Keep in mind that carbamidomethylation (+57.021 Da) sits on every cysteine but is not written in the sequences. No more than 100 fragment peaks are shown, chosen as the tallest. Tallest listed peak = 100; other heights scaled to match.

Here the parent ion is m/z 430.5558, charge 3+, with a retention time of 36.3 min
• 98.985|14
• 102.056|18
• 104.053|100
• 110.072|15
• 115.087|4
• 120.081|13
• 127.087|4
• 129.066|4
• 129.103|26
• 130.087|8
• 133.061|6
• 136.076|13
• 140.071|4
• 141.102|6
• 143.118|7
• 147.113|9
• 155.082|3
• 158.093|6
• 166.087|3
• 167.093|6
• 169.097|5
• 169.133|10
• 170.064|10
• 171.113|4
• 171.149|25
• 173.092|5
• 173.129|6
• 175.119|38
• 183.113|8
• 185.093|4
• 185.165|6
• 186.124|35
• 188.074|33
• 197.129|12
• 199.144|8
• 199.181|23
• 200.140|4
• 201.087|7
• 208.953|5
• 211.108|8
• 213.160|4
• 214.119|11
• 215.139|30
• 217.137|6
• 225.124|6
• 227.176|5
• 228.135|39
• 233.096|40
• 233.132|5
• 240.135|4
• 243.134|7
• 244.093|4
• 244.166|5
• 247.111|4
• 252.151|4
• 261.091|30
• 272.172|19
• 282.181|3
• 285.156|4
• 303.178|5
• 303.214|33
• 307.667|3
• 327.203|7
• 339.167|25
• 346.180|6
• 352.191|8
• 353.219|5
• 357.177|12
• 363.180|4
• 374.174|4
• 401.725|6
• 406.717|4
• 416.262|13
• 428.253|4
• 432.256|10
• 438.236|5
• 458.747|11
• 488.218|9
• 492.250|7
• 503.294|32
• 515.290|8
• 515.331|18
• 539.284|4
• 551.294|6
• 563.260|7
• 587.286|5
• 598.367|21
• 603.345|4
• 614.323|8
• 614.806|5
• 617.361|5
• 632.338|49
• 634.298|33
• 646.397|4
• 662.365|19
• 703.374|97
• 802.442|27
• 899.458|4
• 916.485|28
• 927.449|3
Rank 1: MEINVAEAEKR 99%
Modified residues: none; Molecular formula: C53H92N16O19S; Monoisotopic mass: 1288.6445 Da; Mass error: +0.8 ppm; Matched intensity: 59%; Bond coverage: 9 of 10; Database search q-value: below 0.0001; From protein: PX domain-containing protein (snx4, A0A8C4EZA6); Position in protein: 43-53; Protein's organism: Dicentrarchus labrax; Precursor neutral mass: 1288.646 Da
Fragment assignments: 102.056 is immonium E, 104.053 is immonium M, 143.118 is internal VA-CO, 158.093 is y1-NH3, 171.113 is internal VA, 173.092 is internal AE-CO, 175.119 is y1, 186.124 is internal NV-CO, 200.140 is internal IN-CO, 201.087 is internal AE, 214.119 is internal NV, 215.139 is internal EI-CO, 225.124 is internal EI-H2O, 228.135 is internal IN, 233.096 is a2, 243.134 is internal EI, 252.151 is y4(2+), 261.091 is b2, 285.156 is internal NVA, 303.214 is y2, 307.667 is y5-H2O(2+), 327.203 is internal INV, 339.167 is internal EIN-H2O, 346.180 is a3, 352.191 is y6(2+), 357.177 is internal EIN, 374.174 is b3, 401.725 is y7(2+), 432.256 is y3, 458.747 is y8(2+), 488.218 is b4, 503.294 is y4, 515.290 is y9(2+), 587.286 is b5, 614.323 is y5-H2O, 632.338 is y5, 703.374 is y6, 802.442 is y7, 899.458 is y8-NH3, 916.485 is y8

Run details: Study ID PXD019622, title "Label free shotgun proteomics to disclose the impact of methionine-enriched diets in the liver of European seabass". Species: Dicentrarchus labrax. The sample: material: liver; time: 85 days of feeding. The enzyme used for digestion was trypsin. Acquired on Q Exactive.